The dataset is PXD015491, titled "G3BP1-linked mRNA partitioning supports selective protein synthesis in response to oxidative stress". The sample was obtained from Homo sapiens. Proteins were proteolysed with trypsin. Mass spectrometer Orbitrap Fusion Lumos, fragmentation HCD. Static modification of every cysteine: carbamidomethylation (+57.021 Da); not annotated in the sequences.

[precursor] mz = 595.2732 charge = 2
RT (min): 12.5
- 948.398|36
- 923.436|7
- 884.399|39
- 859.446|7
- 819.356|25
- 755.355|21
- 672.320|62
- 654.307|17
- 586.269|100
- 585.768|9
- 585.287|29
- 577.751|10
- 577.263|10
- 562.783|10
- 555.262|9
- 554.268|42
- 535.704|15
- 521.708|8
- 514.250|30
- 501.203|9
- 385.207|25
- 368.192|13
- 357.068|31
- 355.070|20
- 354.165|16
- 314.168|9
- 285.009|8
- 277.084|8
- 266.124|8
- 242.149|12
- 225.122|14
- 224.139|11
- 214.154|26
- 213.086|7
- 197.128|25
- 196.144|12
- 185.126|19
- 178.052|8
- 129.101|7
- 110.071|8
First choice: QLEM[+15.9949]SAEAER[+10.0083] [0.99]
Modified residues: oxidation on M4 and a heavy SILAC label on R10
Monoisotopic mass: 1188.5320 Da
Error: -0.1 ppm
Share of listed intensity explained: 65%
Bonds covered: 8 of 9
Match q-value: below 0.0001
Protein's organism: Homo sapiens
Neutral mass: 1188.532 Da
Residues whose order the peaks leave open: Q1-L2
What each peak is:
185.126,y1
214.154,a2
224.139,b2-H2O
225.122,b2-NH3
242.149,b2
277.084,internal EM[+15.9949]
314.168,y2
354.165,b3-NH3
385.207,y3
501.203,b4-NH3
514.250,y4
585.287,y5
586.269,precursor-H2O²⁺
654.307,y6-H2O
672.320,y6
755.355,y7-CH4SO
819.356,y7
884.399,y8-CH4SO
948.398,y8